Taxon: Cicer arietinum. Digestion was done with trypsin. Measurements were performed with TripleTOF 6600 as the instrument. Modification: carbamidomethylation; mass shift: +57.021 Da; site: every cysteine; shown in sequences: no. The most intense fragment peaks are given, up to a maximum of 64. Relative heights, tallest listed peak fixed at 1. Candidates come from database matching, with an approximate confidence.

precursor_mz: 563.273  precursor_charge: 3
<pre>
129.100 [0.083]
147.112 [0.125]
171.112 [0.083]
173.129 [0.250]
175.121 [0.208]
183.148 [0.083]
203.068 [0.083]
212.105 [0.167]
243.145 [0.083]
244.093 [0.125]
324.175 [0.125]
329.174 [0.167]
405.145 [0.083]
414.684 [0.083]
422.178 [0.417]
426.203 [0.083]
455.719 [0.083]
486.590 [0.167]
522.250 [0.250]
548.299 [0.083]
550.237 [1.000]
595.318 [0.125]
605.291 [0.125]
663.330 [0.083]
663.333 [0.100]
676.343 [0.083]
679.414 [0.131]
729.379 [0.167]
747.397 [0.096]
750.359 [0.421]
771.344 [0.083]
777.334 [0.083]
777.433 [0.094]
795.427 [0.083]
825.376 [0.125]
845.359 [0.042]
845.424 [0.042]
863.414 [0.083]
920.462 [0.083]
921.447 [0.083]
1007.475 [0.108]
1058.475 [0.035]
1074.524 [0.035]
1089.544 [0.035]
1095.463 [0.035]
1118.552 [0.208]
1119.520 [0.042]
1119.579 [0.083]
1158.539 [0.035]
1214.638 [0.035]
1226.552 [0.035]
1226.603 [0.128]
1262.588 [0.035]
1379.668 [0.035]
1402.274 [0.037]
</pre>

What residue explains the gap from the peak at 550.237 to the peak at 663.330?
The separation is 113.093, consistent with leucine or isoleucine (L/I) at residue mass 113.084.

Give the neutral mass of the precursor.
The expression (m/z − 1.00728) × 3 evaluates to 1686.797 Da.

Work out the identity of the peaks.
550.237 (y4) | 750.359 (y6) | 422.178 (y3) | 175.121 (y1) | 1118.552 (y10) | 486.590 (y13^3+) | 729.379 (y13^2+) | 595.318 (internal-PNKPTG) | 825.376 (b8) | 1007.475 (b10-18) | 171.112 (internal-GI) | 203.068 (a2) | 243.145 (internal-NK) | 663.330 (y5) | 920.462 (y8) | 921.447 (b9-17) | 845.424 (y7-18)

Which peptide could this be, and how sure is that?
DDPNKPTGISIQSCR 0.99